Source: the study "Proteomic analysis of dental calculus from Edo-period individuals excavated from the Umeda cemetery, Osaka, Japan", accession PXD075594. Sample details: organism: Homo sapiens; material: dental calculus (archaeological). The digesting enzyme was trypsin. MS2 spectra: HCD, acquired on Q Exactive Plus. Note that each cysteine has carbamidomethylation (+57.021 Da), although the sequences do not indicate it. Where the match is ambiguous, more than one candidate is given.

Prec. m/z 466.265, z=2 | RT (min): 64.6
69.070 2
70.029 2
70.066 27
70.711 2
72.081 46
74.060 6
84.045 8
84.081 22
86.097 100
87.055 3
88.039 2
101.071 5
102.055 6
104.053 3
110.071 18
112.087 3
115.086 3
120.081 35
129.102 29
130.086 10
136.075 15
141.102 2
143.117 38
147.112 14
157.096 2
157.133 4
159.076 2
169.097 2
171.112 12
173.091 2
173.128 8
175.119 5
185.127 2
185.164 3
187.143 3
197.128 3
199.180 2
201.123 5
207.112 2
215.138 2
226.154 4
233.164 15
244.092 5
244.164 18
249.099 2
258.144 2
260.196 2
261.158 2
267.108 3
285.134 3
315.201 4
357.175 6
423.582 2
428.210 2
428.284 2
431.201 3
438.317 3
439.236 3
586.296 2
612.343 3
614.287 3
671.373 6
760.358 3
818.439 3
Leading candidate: LFNELAPK - 70% or IFNEIAPK - 30%
Leucine and isoleucine cannot be told apart here.
Measured neutral mass: 930.515 Da
Assigned peaks for the leading candidate: imm(L/I) (86.10); imm(F) (120.08); y1-H2O (129.10); imm(P) (70.07); imm(K-NH3) (84.08); y2 (244.16); a2 (233.16); y1 (147.11); y1-NH3 (130.09); imm(E-H2O) (84.05); imm(E) (102.06); y6 (671.37); internal-NEL (357.18); internal-NE (244.09); internal-LA-CO (157.13); y3 (315.20); y2-H2O (226.15); y7 (818.44); imm(N) (87.06); y4 (428.28); b2 (261.16); internal-AP-CO (141.10); internal-LA (185.13); internal-NELA (428.21); internal-AP (169.10)